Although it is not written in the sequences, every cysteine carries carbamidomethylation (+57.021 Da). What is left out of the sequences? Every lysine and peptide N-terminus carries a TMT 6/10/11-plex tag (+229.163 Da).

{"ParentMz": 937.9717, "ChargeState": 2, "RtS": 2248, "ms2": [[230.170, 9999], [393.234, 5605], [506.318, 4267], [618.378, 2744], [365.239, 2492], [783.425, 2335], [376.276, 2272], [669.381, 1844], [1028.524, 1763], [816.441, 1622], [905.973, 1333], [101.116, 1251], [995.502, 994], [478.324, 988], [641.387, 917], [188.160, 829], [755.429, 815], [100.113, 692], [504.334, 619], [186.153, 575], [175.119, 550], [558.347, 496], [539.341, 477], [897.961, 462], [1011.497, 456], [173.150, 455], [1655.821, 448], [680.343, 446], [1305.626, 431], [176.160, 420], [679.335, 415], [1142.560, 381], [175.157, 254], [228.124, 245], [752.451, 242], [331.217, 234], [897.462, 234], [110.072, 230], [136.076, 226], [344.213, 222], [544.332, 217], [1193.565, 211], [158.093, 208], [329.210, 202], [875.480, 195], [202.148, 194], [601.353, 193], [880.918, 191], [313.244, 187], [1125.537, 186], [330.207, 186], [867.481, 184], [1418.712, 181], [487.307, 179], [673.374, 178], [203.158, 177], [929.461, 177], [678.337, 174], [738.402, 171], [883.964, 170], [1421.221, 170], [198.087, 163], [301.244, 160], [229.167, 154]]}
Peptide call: YLYNPDM(+15.99)DNQK 99%
Mods: oxidation on M7; Bonds covered: 8 of 10; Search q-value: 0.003; Protein match: Ecto-ADP-ribosyltransferase 3 (Art3, Q8R2G4); Position in protein: 277-287; Organism: Mus musculus; Neutral mass: 1873.929 Da; Order not shown by the fragments: P5-D6, M7-D8
Matched peaks:
- imm Y, 136.08
- tag ion, 230.17
- a1+, 365.24
- y1+, 376.28
- b1+, 393.23
- a2+, 478.32
- y2-NH3+, 487.31
- y2+, 504.33
- b2+, 506.32
- y3-NH3+, 601.35
- y3+, 618.38
- a3+, 641.39
- b3+, 669.38
- a4+, 755.43
- b4+, 783.43
- y5-CH4SO+, 816.44
- p-CH4SO++, 905.97
- p-NH3++, 929.46
- b6+, 995.50
- y7-CH4SO+, 1028.52
- y8-CH4SO+, 1142.56
- b8-CH4SO+, 1193.57
- y9-CH4SO+, 1305.63
- y10-CH4SO+, 1418.71

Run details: Sample species: Mus musculus. Recorded for this sample: strain: C57BL/6 background; material: tibialis anterior muscle; health: mixed: healthy and Duchenne muscular dystrophy models; multiplexed genotypes: wild type, mdx, mdx52 (3 mice each); fraction: IEF fraction 28. Protein digestion was performed with trypsin. Fragmentation was carried out by HCD, with Q Exactive as the instrument.